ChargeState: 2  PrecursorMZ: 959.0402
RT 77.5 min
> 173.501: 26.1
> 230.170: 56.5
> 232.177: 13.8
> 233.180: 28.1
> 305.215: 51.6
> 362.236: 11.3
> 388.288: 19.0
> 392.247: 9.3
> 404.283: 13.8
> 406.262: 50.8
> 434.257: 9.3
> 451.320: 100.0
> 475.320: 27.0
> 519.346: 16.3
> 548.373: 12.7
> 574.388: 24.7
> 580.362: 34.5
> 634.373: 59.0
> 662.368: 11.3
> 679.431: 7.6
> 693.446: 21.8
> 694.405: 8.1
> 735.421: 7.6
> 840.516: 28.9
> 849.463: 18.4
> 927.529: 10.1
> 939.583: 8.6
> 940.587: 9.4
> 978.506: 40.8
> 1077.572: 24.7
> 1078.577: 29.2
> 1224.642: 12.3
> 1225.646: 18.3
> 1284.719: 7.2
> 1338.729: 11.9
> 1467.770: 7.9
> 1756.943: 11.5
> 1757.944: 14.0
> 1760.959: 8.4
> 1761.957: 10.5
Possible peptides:
#1 [+304.2071]-TLDTNEVFLEK[+304.2071] - firm, 99%
Modifications: a TMTpro tag on the N-terminus and a TMTpro tag on K11
Formula: C74[13C]14H143N15[15N]4O27
Calculated monoisotopic mass: 1916.0752 Da
Cleavages seen: 10 of 10
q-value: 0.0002
Neutral mass: 1916.066 Da
Annotated peaks: 451.320: y1, 580.362: y2, 693.446: y3, 840.516: y4, 939.583: y5, 406.262: b1, 519.346: b2, 634.373: b3, 735.421: b4, 849.463: b5, 978.506: b6, 1077.572: b7, 1224.642: b8, 305.215: tag ion, 940.587: y5 iso1, 1078.577: b7 iso1, 1225.646: b8 iso1

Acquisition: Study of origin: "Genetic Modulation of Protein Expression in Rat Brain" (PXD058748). This sample is of Rattus norvegicus origin. For digestion, trypsin was used. Acquisition: HCD on Orbitrap Fusion.